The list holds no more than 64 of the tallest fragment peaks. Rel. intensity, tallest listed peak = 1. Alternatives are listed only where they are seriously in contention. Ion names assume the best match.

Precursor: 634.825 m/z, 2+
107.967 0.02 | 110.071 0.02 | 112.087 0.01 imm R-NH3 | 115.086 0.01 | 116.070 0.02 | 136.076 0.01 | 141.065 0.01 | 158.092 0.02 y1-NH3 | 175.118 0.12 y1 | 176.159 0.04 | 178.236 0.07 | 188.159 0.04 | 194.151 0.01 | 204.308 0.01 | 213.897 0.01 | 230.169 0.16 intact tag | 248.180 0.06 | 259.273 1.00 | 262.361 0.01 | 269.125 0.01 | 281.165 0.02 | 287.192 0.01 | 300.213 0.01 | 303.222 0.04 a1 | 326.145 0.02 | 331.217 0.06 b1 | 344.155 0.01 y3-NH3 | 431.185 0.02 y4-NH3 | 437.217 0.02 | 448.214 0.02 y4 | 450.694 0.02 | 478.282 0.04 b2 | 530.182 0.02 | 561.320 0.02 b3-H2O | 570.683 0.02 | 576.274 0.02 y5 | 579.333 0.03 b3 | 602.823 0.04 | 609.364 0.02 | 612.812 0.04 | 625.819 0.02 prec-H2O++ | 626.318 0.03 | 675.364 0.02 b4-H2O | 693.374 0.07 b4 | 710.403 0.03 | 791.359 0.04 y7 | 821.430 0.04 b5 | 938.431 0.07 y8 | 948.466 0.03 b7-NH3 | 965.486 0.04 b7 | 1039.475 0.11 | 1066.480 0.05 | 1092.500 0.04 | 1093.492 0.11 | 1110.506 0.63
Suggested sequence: [TMT6plex]-TFTNQSGER
Assignment confidence: 0.99
Mods: a TMT 6/10/11-plex tag on the N-terminus; Share of listed intensity explained: 26%; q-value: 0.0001; Species: Bacillus subtilis

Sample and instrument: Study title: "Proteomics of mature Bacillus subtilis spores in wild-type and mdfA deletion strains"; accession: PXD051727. Organism: Bacillus subtilis PY79. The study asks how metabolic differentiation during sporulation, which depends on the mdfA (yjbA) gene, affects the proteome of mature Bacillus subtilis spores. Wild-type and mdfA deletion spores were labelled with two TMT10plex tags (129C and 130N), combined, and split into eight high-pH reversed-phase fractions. Conditions of this sample: strain: PY79; material: mature spores; extract: high pH reversed-phase peptide fraction; fraction: 5. Peptides were generated by digestion with trypsin. These spectra were measured on Orbitrap Fusion.